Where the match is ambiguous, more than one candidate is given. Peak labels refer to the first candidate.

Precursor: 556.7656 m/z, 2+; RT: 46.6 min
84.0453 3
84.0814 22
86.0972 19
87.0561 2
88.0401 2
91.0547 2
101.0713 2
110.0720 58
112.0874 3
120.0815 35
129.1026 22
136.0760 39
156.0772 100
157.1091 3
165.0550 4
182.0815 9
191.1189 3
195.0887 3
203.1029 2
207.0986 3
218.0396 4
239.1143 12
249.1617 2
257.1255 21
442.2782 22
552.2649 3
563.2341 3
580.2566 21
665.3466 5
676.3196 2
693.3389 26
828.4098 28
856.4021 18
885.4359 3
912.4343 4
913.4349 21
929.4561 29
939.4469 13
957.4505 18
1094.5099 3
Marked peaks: imm. E-H2O (84.0453), imm. L/I (86.0972), imm. H (110.0720), imm. R-NH3 (112.0874), imm. Y (136.0760), y1 (156.0772), y2-H2O (239.1143), y2 (257.1255), a4 (552.2649), b4-NH3 (563.2341), b4 (580.2566), a5 (665.3466), b5-NH3 (676.3196), b5 (693.3389), a6 (828.4098), b6 (856.4021), a7 (929.4561), b7-H2O (939.4469), b7 (957.4505)
Interpretation: RYMELYTH - 0.99
Mods: none
Molecular formula: C50H73N13O14S
Monoisotopic mass: 1111.5121 Da
Mass error: +4.1 ppm
Intensity explained: 71%
Bonds covered: 4 of 7
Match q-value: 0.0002
Residues the ladder does not order: R1-E4

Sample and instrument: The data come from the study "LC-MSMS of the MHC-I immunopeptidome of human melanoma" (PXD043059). Sample origin: Homo sapiens. Experimental condition: extract: MHC class I immunoprecipitated peptides. No digest: the peptides were measured without adding a protease. Instrument = orbitrap.